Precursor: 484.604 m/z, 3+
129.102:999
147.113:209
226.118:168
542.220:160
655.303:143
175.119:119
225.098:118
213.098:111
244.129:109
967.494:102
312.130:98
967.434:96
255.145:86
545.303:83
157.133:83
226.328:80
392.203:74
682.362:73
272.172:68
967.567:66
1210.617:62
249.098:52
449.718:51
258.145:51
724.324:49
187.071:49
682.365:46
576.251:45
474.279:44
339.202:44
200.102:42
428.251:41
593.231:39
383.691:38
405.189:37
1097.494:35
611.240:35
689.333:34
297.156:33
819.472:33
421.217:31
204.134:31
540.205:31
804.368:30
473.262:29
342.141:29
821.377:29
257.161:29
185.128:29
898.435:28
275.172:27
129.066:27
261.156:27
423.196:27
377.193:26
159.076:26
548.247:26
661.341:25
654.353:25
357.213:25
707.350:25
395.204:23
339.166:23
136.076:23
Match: LKAQLGHDEGKQK [90%]
Chemical formula: C62H106N20O20 | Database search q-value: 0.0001 | Neutral mass: 1450.790 Da
Peak assignments:
- 147.113: y1
- 275.172: y2
- 421.217: y7^2
- 898.435: y8
- 449.718: y8^2
- 1210.617: y11
- 129.102: y1-H2O
- 257.161: y2-H2O
- 258.145: y2-NH3
- 661.341: y12-NH3^2
Another precursor seems to contribute: EGVHGGGLNK/2 at m/z 484.25, with b2 187.071, y2 261.156, b4 423.196, y6 545.303, y7 682.362, b8 707.350

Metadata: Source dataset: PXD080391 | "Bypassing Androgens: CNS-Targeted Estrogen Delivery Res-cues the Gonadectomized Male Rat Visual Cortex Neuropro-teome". Taxon: Rattus norvegicus. Conditions of this sample: strain: Brown Norway; material: visual cortex. The peptides come from proteins digested with trypsin. The instrument was Orbitrap Exploris 480.